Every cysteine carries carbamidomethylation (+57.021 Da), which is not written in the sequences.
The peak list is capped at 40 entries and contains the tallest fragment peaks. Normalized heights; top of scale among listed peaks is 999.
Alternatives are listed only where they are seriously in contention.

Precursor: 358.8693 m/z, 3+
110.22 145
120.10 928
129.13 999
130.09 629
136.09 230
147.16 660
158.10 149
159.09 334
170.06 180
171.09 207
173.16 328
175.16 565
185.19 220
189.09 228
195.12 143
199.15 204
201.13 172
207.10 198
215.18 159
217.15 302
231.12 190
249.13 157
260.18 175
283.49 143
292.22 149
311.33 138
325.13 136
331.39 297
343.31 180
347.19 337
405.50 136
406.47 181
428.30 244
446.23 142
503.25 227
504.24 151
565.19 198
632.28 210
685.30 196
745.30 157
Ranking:
* EKGQWVSLK: high
Formula: C49H79N13O14
Explained intensity: 28%
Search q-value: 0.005
Source protein: Large ribosomal subunit protein eL21 (RpL21, Q9V9M7)
Protein positions: 121-129
Species: Drosophila melanogaster
Observed mass: 1073.586 Da
Residues whose order the peaks leave open: E1-G3
Explained peaks:
  129.13 y1-H2O
  147.16 y1
  158.10 b3++
  159.09 imm W
  260.18 y2
  347.19 y3
  446.23 y4
  632.28 y5

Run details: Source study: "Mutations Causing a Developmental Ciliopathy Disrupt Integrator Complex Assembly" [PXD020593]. Species in the dataset: Drosophila melanogaster and Homo sapiens. Recorded for this sample: strain: S2. Proteins were proteolysed with trypsin. Source instrument: Orbitrap Fusion. The fragment scans are low resolution (about ±0.5 m/z).